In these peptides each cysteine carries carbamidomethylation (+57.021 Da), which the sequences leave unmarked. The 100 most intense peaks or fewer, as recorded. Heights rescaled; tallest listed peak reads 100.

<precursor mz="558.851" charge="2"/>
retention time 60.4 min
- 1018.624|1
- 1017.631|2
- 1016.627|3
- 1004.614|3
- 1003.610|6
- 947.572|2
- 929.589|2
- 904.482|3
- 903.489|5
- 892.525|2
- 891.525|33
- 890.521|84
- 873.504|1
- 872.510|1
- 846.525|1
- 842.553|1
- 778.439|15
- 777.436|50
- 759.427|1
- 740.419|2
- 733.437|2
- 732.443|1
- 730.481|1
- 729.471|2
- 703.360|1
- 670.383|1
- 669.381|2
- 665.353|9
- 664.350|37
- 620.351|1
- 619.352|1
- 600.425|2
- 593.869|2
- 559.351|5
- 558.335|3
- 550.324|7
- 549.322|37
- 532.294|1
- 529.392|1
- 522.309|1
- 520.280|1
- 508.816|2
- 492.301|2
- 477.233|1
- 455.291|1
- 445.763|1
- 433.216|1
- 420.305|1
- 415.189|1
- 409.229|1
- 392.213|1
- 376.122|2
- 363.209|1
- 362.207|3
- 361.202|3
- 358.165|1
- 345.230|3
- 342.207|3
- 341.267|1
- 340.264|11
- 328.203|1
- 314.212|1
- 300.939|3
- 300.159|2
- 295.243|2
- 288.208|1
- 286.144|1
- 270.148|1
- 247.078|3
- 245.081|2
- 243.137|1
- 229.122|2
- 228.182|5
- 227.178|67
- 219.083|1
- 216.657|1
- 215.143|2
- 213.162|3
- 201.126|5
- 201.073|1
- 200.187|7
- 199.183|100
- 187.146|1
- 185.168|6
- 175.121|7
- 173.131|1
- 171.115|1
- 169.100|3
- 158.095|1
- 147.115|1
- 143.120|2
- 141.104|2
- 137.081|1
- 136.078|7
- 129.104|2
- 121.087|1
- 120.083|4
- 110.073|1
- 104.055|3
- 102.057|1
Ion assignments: imm(F) 120.083; imm(F) 13C 121.087; GL-CO internal 143.120; y1-NH3 158.095; GL internal 171.115; y1 175.121; a2 199.183; a2 13C 200.187; LD-CO internal 201.126; b2 227.178; b2 13C 228.182; LD internal 229.122; LDG internal 286.144; y2 288.208; y3-NH3 328.203; b3 340.264; b3 13C 341.267; ILD internal 342.207; y3 345.230; LDGF internal 433.216; y8^2 445.763; IILD internal 455.291; y4 492.301; y5-NH3 532.294; y5 549.322; y5 13C 550.324; y6 664.350; y6 13C 665.353; y7-H2O 759.427; y7 777.436; y7 13C 778.439; y8-H2O 872.510; y8 890.521; y8 13C 891.525; y8 13C2 892.525; y9 1003.610; y9 13C 1004.614
Top candidate: IIILDGFGLR
Est. probability: 99%
Mods: none; Molecular formula: C53H89N13O13; Explained intensity: 82%; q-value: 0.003; Cleavage: one end was not made by the enzyme; Residues whose order the peaks leave open: none

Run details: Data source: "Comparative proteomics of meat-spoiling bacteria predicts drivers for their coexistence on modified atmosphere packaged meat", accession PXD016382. The sample: material: bacterial cells; medium: meat simulation medium; time: exponential growth phase. The proteins were cleaved with trypsin. Spectra were recorded on Q Exactive HF-X using HCD fragmentation.